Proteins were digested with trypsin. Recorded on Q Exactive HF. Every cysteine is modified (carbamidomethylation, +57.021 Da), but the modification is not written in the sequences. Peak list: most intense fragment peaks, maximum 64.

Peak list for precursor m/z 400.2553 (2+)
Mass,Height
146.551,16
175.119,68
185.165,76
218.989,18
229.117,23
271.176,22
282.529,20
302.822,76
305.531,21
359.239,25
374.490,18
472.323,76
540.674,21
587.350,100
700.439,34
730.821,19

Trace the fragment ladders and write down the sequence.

Neutral precursor mass: 798.496 Da, from m/z 400.2553 at charge 2+.

y series (read from the C-terminus; start 19.018, water plus a proton):
y1 175.119: +156.101 = R
y3 359.239: +184.120 = a gap that may be A + L/I (this step gives no order)
y4 472.323: +113.084 = L/I
y5 587.350: +115.027 = D
y6 700.439: +113.089 = L/I
How far from the last y ion to MH+? 99.06 = V

Putting the steps together: VLDL<gap 184.120>R. This is not a full sequence. L = Leu or Ile.

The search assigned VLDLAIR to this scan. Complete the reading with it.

184.120 = AI (calculated 184.121)
The whole peptide comes to 798.496 Da, against 798.496 measured.

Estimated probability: 0.99
Ion assignments: y1 175.119; y3 359.239; y4 472.323; y5 587.350; y6 700.439; y2-NH3 271.176; a2 185.165; int(LD) 229.117